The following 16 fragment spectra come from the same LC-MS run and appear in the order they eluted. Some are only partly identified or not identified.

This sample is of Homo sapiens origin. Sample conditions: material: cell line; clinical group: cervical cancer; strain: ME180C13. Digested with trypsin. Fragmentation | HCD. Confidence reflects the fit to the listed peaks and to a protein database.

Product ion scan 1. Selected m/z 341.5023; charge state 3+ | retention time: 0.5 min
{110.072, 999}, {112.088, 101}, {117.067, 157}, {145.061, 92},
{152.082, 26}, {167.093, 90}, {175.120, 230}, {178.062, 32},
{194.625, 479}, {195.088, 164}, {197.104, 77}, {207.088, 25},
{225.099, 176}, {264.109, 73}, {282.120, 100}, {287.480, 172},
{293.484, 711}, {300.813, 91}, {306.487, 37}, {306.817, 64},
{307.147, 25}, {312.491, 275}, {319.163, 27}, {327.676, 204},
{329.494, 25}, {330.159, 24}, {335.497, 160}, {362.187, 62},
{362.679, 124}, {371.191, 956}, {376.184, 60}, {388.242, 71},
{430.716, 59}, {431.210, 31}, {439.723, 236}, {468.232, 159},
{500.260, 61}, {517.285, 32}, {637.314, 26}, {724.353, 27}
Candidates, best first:
1) SGHSHEGRR, 99%
Source protein: Nipped-B-like protein (NIPBL, Q6KC79) | Position in protein: 1131-1139 | Species: Homo sapiens
Fragment matches: 175.120 -> y1; 388.242 -> y3; 194.625 -> y3(2+); 517.285 -> y4; 327.676 -> y5(2+); 371.191 -> y6(2+); 439.723 -> y7(2+); 293.484 -> y7(3+); 468.232 -> y8(2+); 312.491 -> y8(3+); 145.061 -> b2; 282.120 -> b3; 500.260 -> y4-NH3; 637.314 -> y5-NH3; 319.163 -> y5-NH3(2+); 724.353 -> y6-NH3; 362.187 -> y6-H2O(2+); 362.679 -> y6-NH3(2+); 430.716 -> y7-H2O(2+); 431.210 -> y7-NH3(2+); 264.109 -> b3-H2O; 117.067 -> a2; 335.497 -> precursor-H2O(3+); 167.093 -> GH-CO internal; 195.088 -> GH internal; 197.104 -> HS-CO internal; 207.088 -> HS-H2O internal; 225.099 -> HS internal; 110.072 -> immonium H; 112.088 -> immonium R-NH3

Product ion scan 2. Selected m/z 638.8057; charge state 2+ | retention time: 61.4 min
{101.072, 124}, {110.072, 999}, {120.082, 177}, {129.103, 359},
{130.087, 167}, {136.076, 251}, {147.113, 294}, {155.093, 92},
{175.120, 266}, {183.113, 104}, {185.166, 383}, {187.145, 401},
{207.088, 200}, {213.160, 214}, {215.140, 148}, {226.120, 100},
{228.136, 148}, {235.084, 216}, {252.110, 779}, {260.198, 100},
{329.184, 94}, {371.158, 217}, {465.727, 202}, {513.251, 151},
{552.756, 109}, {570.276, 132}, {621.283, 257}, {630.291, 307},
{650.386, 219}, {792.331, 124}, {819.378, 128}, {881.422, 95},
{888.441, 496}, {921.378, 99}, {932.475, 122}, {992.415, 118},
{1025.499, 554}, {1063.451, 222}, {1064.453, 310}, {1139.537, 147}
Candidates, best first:
1) HNHGAYQFFR, 90%
Source protein: N-alpha-acetyltransferase 40 (NAA40, Q86UY6) | Position in protein: 178-187 | Species: Homo sapiens
Fragment matches: 175.120 -> y1; 888.441 -> y7; 1025.499 -> y8; 513.251 -> y8(2+); 1139.537 -> y9; 570.276 -> y9(2+); 252.110 -> b2; 235.084 -> b2-NH3; 371.158 -> b3-H2O; 630.291 -> precursor-NH3(2+); 101.072 -> immonium Q; 110.072 -> immonium H; 120.082 -> immonium F; 136.076 -> immonium Y

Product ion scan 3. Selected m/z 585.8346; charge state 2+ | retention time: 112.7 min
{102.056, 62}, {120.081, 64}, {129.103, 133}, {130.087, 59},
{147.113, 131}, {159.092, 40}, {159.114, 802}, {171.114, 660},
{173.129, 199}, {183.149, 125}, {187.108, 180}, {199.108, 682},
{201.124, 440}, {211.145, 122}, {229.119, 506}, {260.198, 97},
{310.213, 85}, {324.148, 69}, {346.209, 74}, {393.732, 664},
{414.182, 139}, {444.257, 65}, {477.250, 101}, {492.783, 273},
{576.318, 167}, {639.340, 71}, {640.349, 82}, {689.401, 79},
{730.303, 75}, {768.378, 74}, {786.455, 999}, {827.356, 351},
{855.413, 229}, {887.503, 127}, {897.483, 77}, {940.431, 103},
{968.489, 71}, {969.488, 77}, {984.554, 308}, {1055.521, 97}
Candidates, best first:
1) SVPTPLVMAQK, 99%
Source protein: Proline and serine-rich protein 2 (PROSER2, Q86WR7) | Position in protein: 190-200 | Species: Homo sapiens
Fragment matches: 147.113 -> y1; 346.209 -> y3; 477.250 -> y4; 576.318 -> y5; 689.401 -> y6; 786.455 -> y7; 393.732 -> y7(2+); 887.503 -> y8; 444.257 -> y8(2+); 984.554 -> y9; 492.783 -> y9(2+); 187.108 -> b2; 129.103 -> y1-H2O; 130.087 -> y1-NH3; 159.114 -> a2; 171.114 -> PT-CO internal; 183.149 -> PL-CO internal; 199.108 -> PT internal; 211.145 -> PL internal; 310.213 -> PLV internal; 640.349 -> PLVMAQ internal

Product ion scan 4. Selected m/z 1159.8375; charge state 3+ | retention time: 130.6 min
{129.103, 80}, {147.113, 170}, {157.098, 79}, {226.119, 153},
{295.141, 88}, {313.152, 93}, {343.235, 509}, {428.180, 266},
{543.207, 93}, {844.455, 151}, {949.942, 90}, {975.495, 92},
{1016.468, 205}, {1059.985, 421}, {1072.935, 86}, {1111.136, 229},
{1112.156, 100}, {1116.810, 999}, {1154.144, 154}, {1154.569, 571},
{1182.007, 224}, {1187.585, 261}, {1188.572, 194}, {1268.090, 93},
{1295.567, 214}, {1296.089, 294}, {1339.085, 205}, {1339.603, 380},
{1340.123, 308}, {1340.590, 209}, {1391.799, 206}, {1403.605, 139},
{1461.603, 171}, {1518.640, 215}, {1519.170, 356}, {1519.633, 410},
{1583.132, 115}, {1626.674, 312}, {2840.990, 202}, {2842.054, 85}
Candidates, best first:
1) GAPSQ[Deamidated]DDESGGIEDSPDRGAC[Carbamidomethyl]STPDMPQFEPVK, 50%
2) GAPSQDDESGGIEDSPDRGAC[Carbamidomethyl]STPDMPQFEPVK picked at isotope +1, 40%
Source protein: Band 4.1-like protein 1 (EPB41L1, Q9H4G0) | Position in protein: 664-696 | Species: Homo sapiens
Fragment matches, taking the likeliest candidate: 147.113 -> y1; 343.235 -> y3; 844.455 -> y7; 975.495 -> y8; 1187.585 -> y10; 1016.468 -> y18(2+); 1059.985 -> y19(2+); 1182.007 -> y21(2+); 1295.567 -> y24(2+); 1339.085 -> y25(2+); 1403.605 -> y26(2+); 1518.640 -> y28(2+); 1626.674 -> y30(2+); 226.119 -> b3; 313.152 -> b4; 129.103 -> y1-H2O; 295.141 -> b4-H2O; 2842.054 -> b28-NH3; 1154.144 -> precursor-NH3(3+)

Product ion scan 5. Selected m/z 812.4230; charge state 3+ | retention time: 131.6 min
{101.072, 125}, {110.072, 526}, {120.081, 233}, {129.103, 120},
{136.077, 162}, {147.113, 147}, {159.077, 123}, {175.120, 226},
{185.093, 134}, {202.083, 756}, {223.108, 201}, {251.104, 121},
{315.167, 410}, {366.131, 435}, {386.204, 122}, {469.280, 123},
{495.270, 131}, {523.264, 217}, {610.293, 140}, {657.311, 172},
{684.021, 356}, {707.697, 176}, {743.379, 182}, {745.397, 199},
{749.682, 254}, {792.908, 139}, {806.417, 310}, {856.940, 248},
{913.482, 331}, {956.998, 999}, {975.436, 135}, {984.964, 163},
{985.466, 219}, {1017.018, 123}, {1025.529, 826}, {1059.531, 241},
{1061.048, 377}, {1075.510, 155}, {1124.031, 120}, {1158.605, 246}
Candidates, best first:
1) SNLAHSLQVAQQQAEELRQER, 30%
2) SNLAHSLQVAQQQAKELRQ[Deamidated]ER, 20%
3) SNLAHSLQVAQQQ[Deamidated]AKELRQER, 20%
4) SNLAHSLQVAQQ[Deamidated]QAKELRQER, 10%
Fragment matches, taking the likeliest candidate: 175.120 -> y1; 743.379 -> y12(2+); 792.908 -> y13(2+); 856.940 -> y14(2+); 913.482 -> y15(2+); 956.998 -> y16(2+); 1025.529 -> y17(2+); 1061.048 -> y18(2+); 707.697 -> y18(3+); 745.397 -> y19(3+); 202.083 -> b2; 315.167 -> b3; 386.204 -> b4; 523.264 -> b5; 610.293 -> b6; 1017.018 -> y17-NH3(2+); 495.270 -> a5; 806.417 -> precursor-H2O(3+); 101.072 -> immonium Q; 110.072 -> immonium H

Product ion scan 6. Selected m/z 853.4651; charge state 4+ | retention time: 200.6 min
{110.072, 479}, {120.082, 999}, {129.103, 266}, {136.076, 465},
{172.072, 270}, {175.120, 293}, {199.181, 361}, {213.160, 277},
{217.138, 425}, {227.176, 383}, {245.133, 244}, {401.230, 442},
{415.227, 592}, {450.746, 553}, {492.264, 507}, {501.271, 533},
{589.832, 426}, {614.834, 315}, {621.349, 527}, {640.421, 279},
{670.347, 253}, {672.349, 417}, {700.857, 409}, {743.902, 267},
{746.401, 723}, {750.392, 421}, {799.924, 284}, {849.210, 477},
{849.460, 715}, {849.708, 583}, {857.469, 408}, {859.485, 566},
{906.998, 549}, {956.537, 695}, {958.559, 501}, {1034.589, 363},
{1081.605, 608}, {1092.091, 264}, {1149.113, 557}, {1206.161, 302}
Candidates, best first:
1) IRHVDAHATLNDGVVVQVMGLLSNNNQALRR, 90%
Source protein: Ras GTPase-activating protein-binding protein 1 (G3BP1, Q13283) | Position in protein: 77-107 | Species: Homo sapiens
Fragment matches: 175.120 -> y1; 743.902 -> y13(2+); 857.469 -> y15(2+); 906.998 -> y16(2+); 956.537 -> y17(2+); 1034.589 -> y19(2+); 1092.091 -> y20(2+); 1149.113 -> y21(2+); 621.349 -> b5; 415.227 -> b7(2+); 450.746 -> b8(2+); 501.271 -> b9(2+); 614.834 -> b11(2+); 672.349 -> b12(2+); 700.857 -> b13(2+); 750.392 -> b14(2+); 799.924 -> b15(2+); 849.460 -> b16(2+); 492.264 -> b9-H2O(2+); 849.210 -> precursor-NH3(4+); 199.181 -> LL-CO internal; 227.176 -> LL internal; 110.072 -> immonium H

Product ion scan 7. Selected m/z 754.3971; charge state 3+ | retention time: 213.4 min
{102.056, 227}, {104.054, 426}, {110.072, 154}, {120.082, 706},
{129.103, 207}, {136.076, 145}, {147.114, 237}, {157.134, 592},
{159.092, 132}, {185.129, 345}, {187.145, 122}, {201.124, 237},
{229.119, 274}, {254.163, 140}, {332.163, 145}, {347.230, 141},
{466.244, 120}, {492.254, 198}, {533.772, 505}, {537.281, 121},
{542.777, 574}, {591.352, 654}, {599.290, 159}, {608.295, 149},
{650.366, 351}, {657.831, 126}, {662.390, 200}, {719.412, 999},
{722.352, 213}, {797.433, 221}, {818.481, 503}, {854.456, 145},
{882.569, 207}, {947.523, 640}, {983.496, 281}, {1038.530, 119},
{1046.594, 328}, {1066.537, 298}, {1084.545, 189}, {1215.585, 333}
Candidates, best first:
1) PRPDAIFGETMVEVGAPFSLK, 99%
Source protein: Prostaglandin G/H synthase 2 (PTGS2, P35354) | Position in protein: 498-518 | Species: Homo sapiens
Fragment matches: 147.114 -> y1; 347.230 -> y3; 591.352 -> y5; 662.390 -> y6; 719.412 -> y7; 818.481 -> y8; 947.523 -> y9; 1046.594 -> y10; 254.163 -> b2; 466.244 -> b4; 537.281 -> b5; 650.366 -> b6; 797.433 -> b7; 854.456 -> b8; 983.496 -> b9; 492.254 -> b9(2+); 1084.545 -> b10; 542.777 -> b10(2+); 1215.585 -> b11; 608.295 -> b11(2+); 657.831 -> b12(2+); 722.352 -> b13(2+); 129.103 -> y1-H2O; 1066.537 -> b10-H2O; 533.772 -> b10-H2O(2+); 599.290 -> b11-H2O(2+); 157.134 -> AI-CO internal; 185.129 -> AI internal; 201.124 -> SL internal; 229.119 -> VE internal; 332.163 -> TMV internal; 102.056 -> immonium E; 104.054 -> immonium M; 120.082 -> immonium F

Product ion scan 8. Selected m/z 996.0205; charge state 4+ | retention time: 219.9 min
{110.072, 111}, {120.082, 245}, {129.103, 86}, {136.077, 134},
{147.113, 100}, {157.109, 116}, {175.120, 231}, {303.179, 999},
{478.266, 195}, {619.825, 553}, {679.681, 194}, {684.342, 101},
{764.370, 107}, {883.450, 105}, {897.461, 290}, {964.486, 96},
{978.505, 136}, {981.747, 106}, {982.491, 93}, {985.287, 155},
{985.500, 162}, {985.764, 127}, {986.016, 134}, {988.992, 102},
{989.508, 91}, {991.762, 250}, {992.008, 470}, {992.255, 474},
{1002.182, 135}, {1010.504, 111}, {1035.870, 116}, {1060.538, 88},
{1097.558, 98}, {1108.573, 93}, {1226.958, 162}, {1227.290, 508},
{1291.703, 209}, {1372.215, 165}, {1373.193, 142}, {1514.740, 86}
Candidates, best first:
1) RYAHLSARPADEIAVDRDVPWGVDSLITLAFQDQR, 90%
Source protein: Fascin (FSCN1, Q16658) | Position in protein: 151-185 | Species: Homo sapiens
Fragment matches: 175.120 -> y1; 303.179 -> y2; 764.370 -> y6; 978.505 -> y8; 1291.703 -> y11; 1108.573 -> y19(2+); 1372.215 -> y24(2+); 478.266 -> b8(2+); 619.825 -> b11(2+); 684.342 -> b12(2+); 883.450 -> b16(2+); 679.681 -> b18(3+); 897.461 -> b24(3+); 1226.958 -> b33(3+); 157.109 -> y1-H2O; 1010.504 -> b18-NH3(2+); 991.762 -> precursor-NH3(4+); 110.072 -> immonium H; 120.082 -> immonium F; 136.077 -> immonium Y; 992.008 -> precursor-NH3(4+)+i; 992.255 -> precursor-NH3(4+)+2i; 1227.290 -> b33(3+)+i

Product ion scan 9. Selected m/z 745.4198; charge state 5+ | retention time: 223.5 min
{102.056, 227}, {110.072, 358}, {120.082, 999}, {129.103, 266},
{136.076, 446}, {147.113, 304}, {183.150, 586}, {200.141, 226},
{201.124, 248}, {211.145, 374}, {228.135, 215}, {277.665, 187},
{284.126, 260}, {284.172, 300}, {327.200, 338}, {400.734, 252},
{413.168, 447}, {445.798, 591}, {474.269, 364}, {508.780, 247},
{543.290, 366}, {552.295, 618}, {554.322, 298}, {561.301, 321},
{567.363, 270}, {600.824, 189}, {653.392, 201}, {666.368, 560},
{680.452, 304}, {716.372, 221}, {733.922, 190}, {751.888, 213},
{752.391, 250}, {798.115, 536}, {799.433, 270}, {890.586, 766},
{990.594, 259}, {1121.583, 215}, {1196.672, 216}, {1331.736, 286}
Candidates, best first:
1) RFLHVFFSSPLPGEEPIGRVEPVGNAPLLALVHK, 90%
Source protein: E3 ubiquitin-protein ligase TRIP12 (TRIP12, Q14669) | Position in protein: 1188-1221 | Species: Homo sapiens
Fragment matches: 147.113 -> y1; 284.172 -> y2; 567.363 -> y5; 680.452 -> y6; 890.586 -> y8; 445.798 -> y8(2+); 990.594 -> y19(2+); 1196.672 -> y23(2+); 798.115 -> y23(3+); 554.322 -> b4; 277.665 -> b4(2+); 653.392 -> b5; 327.200 -> b5(2+); 400.734 -> b6(2+); 474.269 -> b7(2+); 1121.583 -> b9; 561.301 -> b9(2+); 1331.736 -> b11; 666.368 -> b11(2+); 129.103 -> y1-H2O; 508.780 -> b8-H2O(2+); 552.295 -> b9-H2O(2+); 600.824 -> b10-H2O(2+); 183.150 -> PL-CO internal; 211.145 -> PL internal; 284.126 -> PGE internal; 413.168 -> PGEE internal; 102.056 -> immonium E; 110.072 -> immonium H; 120.082 -> immonium F

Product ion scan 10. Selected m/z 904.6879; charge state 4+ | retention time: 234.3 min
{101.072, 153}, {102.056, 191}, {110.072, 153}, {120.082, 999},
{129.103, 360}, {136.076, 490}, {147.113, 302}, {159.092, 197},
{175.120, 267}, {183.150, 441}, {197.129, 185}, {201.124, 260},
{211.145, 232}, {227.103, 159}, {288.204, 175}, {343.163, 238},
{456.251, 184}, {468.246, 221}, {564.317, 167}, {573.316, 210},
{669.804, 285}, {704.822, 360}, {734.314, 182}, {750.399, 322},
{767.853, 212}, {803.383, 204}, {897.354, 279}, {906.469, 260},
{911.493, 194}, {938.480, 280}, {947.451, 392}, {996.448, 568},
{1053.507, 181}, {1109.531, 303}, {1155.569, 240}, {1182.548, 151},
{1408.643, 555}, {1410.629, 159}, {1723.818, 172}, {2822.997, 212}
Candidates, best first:
1) EGREFDYVINDLTAVPISTSPEEDSTWEFLR, 90%
Source protein: Spermine synthase (SMS, P52788) | Position in protein: 266-296 | Species: Homo sapiens
Fragment matches: 175.120 -> y1; 288.204 -> y2; 564.317 -> y4; 750.399 -> y5; 938.480 -> y7; 1053.507 -> y8; 1182.548 -> y9; 1408.643 -> y11; 704.822 -> y11(2+); 947.451 -> y16(2+); 734.314 -> b6; 996.448 -> b8; 1109.531 -> b9; 669.804 -> b11(2+); 803.383 -> b14-H2O(2+); 102.056 -> a1; 183.150 -> PI-CO internal; 197.129 -> VP internal; 201.124 -> IS internal; 211.145 -> PI internal; 227.103 -> PE internal; 343.163 -> IND internal; 456.251 -> INDL internal; 120.082 -> immonium F; 136.076 -> immonium Y; 159.092 -> immonium W

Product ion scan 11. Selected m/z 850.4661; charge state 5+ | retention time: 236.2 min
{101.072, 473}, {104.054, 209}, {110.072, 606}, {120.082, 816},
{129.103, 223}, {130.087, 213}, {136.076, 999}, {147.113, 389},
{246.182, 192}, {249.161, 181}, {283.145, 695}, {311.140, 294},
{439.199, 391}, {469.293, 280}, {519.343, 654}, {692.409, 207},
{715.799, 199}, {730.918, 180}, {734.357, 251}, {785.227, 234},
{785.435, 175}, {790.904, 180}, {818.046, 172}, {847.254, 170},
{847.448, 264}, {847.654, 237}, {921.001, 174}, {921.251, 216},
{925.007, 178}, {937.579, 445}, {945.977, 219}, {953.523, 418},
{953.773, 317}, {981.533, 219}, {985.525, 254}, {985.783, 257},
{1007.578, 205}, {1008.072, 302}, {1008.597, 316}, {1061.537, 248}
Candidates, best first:
1) YFQLQTDHTPVHLALLDEISTC[Carbamidomethyl]HQLLHPQVLQLLVK, 90%
Source protein: Negative elongation factor C/D (NELFCD, Q8IXH7) | Position in protein: 440-475 | Species: Homo sapiens
Fragment matches: 147.113 -> y1; 246.182 -> y2; 519.343 -> y9(2+); 1007.578 -> y17(2+); 311.140 -> b2; 439.199 -> b3; 734.357 -> b12(2+); 790.904 -> b13(2+); 1061.537 -> b18(2+); 129.103 -> y1-H2O; 130.087 -> y1-NH3; 283.145 -> a2; 101.072 -> immonium Q; 110.072 -> immonium H; 120.082 -> immonium F; 136.076 -> immonium Y; 1008.072 -> y17(2+)+i

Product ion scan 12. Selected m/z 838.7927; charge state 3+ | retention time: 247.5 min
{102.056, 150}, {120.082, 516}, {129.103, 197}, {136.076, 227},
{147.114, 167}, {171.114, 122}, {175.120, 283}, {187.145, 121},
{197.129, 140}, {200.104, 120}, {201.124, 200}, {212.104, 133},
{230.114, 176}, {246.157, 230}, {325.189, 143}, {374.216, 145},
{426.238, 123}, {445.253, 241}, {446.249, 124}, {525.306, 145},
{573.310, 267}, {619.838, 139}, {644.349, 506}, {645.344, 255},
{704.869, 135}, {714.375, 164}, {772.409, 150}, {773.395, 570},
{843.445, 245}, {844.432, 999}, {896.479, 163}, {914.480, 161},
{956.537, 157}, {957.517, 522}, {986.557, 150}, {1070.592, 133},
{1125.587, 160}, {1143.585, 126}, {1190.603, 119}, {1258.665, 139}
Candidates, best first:
1) AGTLTVEELGATLTSLLAQ[Deamidated]AQAQAR, 99%
Source protein: Epiplakin (EPPK1, P58107) | Species: Homo sapiens
Fragment matches: 175.120 -> y1; 246.157 -> y2; 374.216 -> y3; 445.253 -> y4; 573.310 -> y5; 644.349 -> y6; 773.395 -> y7; 844.432 -> y8; 957.517 -> y9; 1070.592 -> y10; 1258.665 -> y12; 230.114 -> b3; 914.480 -> b9; 1143.585 -> b12; 212.104 -> b3-H2O; 325.189 -> b4-H2O; 426.238 -> b5-H2O; 525.306 -> b6-H2O; 896.479 -> b9-H2O; 1125.587 -> b12-H2O; 171.114 -> LG internal; 200.104 -> AQ internal; 201.124 -> TV internal; 102.056 -> immonium E

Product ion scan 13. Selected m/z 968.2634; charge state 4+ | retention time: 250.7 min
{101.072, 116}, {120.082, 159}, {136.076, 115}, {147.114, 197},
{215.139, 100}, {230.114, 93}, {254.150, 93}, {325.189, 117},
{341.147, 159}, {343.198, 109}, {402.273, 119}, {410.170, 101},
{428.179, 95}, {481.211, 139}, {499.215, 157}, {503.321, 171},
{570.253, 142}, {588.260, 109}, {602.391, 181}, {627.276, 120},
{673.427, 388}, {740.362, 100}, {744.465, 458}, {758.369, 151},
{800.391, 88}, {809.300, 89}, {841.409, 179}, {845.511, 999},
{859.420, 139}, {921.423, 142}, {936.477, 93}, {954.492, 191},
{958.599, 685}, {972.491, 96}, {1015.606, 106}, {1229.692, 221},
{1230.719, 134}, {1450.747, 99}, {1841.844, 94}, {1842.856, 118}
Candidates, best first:
1) ETQSAAGLTLPLNSDQTFHLMSNLAGDVITAAVTAAIK, 90%
Source protein: Reticulophagy regulator 1 (RETREG1, Q9H6L5) | Position in protein: 389-426 | Species: Homo sapiens
Fragment matches: 147.114 -> y1; 402.273 -> y4; 503.321 -> y5; 602.391 -> y6; 673.427 -> y7; 744.465 -> y8; 845.511 -> y9; 958.599 -> y10; 588.260 -> b6; 758.369 -> b8; 859.420 -> b9; 341.147 -> b3-H2O; 428.179 -> b4-H2O; 499.215 -> b5-H2O; 570.253 -> b6-H2O; 627.276 -> b7-H2O; 740.362 -> b8-H2O; 841.409 -> b9-H2O; 954.492 -> b10-H2O; 215.139 -> LT internal; 230.114 -> TQ internal; 325.189 -> PLN internal; 343.198 -> AGLT internal; 101.072 -> immonium Q; 120.082 -> immonium F

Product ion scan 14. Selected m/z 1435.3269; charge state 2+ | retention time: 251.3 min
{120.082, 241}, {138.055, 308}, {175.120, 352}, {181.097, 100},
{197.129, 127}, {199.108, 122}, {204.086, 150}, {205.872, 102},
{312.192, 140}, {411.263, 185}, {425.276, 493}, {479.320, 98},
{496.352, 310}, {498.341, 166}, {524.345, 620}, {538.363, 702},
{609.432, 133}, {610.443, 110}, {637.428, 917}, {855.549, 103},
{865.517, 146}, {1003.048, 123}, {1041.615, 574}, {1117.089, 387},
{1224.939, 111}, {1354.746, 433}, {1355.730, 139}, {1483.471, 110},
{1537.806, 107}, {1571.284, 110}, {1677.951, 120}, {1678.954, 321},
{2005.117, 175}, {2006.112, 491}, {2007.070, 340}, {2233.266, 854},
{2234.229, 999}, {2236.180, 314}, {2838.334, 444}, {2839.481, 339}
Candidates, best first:
1) VPTLLLPMPTEPLLPTDWPFLPLIR, 90%
Source protein: RNA polymerase II-associated protein 1 (RPAP1, Q9BWH6) | Position in protein: 1084-1108 | Species: Homo sapiens
Fragment matches: 175.120 -> y1; 498.341 -> y4; 855.549 -> y7; 1041.615 -> y8; 1354.746 -> y11; 1677.951 -> y14; 2005.117 -> y17; 1003.048 -> y17(2+); 1117.089 -> y19(2+); 197.129 -> b2; 411.263 -> b4; 524.345 -> b5; 637.428 -> b6; 865.517 -> b8; 496.352 -> a5; 609.432 -> a6; 312.192 -> PTL internal; 425.276 -> PTLL internal; 538.363 -> PTLLL internal; 120.082 -> immonium F

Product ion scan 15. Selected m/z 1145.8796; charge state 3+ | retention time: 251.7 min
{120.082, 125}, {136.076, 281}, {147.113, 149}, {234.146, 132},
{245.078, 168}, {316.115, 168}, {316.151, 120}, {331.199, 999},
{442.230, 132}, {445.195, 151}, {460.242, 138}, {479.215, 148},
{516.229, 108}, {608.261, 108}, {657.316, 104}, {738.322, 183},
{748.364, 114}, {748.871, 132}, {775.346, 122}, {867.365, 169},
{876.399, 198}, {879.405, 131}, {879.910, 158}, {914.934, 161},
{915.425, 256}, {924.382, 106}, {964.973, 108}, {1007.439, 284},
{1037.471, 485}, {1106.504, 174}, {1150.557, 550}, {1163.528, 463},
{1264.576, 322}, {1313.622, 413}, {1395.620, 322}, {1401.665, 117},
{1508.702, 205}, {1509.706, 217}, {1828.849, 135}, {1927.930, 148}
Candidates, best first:
1) [Gln->pyro-Glu]-QENHFVEGLLYSLDEAVIMTGVMTDEAEPSK, 99%
Source protein: Delta(24)-sterol reductase (DHCR24, Q15392) | Position in protein: 262-292 | Species: Homo sapiens
Fragment matches: 147.113 -> y1; 234.146 -> y2; 331.199 -> y3; 460.242 -> y4; 775.346 -> y7; 876.399 -> y8; 1007.439 -> y9; 1106.504 -> y10; 1163.528 -> y11; 1264.576 -> y12; 1395.620 -> y13; 1508.702 -> y14; 738.322 -> b6; 867.365 -> b7; 924.382 -> b8; 1037.471 -> b9; 1150.557 -> b10; 1313.622 -> b11; 657.316 -> b11(2+); 879.405 -> b15(2+); 1828.849 -> b16; 914.934 -> b16(2+); 1927.930 -> b17; 442.230 -> y4-H2O; 748.364 -> b13-H2O(2+); 245.078 -> DE internal; 316.115 -> DEA internal; 316.151 -> SLD internal; 445.195 -> SLDE internal; 479.215 -> YSLD internal; 120.082 -> immonium F; 136.076 -> immonium Y; 748.871 -> b13-H2O(2+)+i; 879.910 -> b15(2+)+i; 1509.706 -> y14+i

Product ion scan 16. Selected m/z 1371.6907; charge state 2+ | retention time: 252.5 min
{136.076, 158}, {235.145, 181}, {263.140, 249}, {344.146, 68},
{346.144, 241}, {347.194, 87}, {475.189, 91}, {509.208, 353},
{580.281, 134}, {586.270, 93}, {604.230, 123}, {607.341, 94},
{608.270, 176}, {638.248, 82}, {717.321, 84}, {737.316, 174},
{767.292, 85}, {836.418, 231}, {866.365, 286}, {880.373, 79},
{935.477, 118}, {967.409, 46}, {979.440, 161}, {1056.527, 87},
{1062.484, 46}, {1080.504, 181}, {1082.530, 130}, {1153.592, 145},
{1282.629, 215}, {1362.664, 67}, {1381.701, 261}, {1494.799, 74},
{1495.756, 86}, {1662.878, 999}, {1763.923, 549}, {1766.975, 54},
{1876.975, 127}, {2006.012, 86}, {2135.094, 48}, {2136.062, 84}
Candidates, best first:
1) YVMDVEEITPAIVEAFVNDFLAEK, 99%
Source protein: Nucleoredoxin (NXN, Q6DKJ4) | Position in protein: 406-429 | Species: Homo sapiens
Fragment matches: 347.194 -> y3; 607.341 -> y5; 836.418 -> y7; 935.477 -> y8; 1153.592 -> y10; 1282.629 -> y11; 1381.701 -> y12; 1494.799 -> y13; 1662.878 -> y15; 1763.923 -> y16; 1876.975 -> y17; 2006.012 -> y18; 2135.094 -> y19; 263.140 -> b2; 509.208 -> b4; 608.270 -> b5; 737.316 -> b6; 866.365 -> b7; 979.440 -> b8; 1080.504 -> b9; 2136.062 -> b19; 1062.484 -> b9-H2O; 235.145 -> a2; 580.281 -> a5; 1362.664 -> precursor-H2O(2+); 344.146 -> DVE internal; 346.144 -> VMD internal; 475.189 -> MDVE internal; 136.076 -> immonium Y